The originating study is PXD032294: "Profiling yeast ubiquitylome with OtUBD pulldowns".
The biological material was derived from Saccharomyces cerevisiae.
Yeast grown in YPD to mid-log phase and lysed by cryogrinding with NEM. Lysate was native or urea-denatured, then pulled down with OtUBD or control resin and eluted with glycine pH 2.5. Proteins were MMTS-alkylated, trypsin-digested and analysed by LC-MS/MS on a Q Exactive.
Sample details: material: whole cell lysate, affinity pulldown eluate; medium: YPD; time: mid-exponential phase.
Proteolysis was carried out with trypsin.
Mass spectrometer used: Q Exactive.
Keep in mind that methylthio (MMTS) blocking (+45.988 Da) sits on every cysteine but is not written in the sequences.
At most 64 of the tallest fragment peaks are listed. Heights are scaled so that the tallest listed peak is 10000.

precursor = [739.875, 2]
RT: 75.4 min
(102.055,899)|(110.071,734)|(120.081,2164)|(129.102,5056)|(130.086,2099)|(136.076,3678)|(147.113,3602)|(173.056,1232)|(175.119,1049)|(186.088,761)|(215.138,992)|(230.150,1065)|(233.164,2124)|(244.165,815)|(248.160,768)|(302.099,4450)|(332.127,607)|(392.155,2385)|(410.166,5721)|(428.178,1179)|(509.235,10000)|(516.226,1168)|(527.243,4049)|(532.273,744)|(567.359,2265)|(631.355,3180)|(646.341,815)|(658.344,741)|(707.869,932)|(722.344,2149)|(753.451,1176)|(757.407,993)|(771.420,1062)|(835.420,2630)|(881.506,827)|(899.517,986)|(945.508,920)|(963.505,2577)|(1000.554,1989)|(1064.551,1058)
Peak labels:
| m/z | ion |
|---|---|
| 102.055 | imm E |
| 129.102 | y1-H2O |
| 130.086 | y1-NH3 |
| 147.113 | y1 |
| 173.056 | b2 |
| 302.099 | b3 |
| 516.226 | b5 |
| 707.869 | prec-CH4SO²⁺ |
| 722.344 | y6 |
| 757.407 | b7 |
| 771.420 | y7-CH4SO |
| 835.420 | y7 |
| 899.517 | y8-CH4SO |
| 945.508 | y8-H2O |
| 963.505 | y8 |
| 1064.551 | y9 |
Possible sequences:
- GDEITKLEEAM[+15.9949]VK (confidence 0.99)
Elemental formula: C62H107N15O24S | Calculated mass: 1477.7334 Da | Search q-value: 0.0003 | From protein: Eukaryotic translation initiation factor 3 subunit C (NIP1, P32497) | Position in protein: 781-793 | Residues the ladder does not order: G1-D2, E8-V12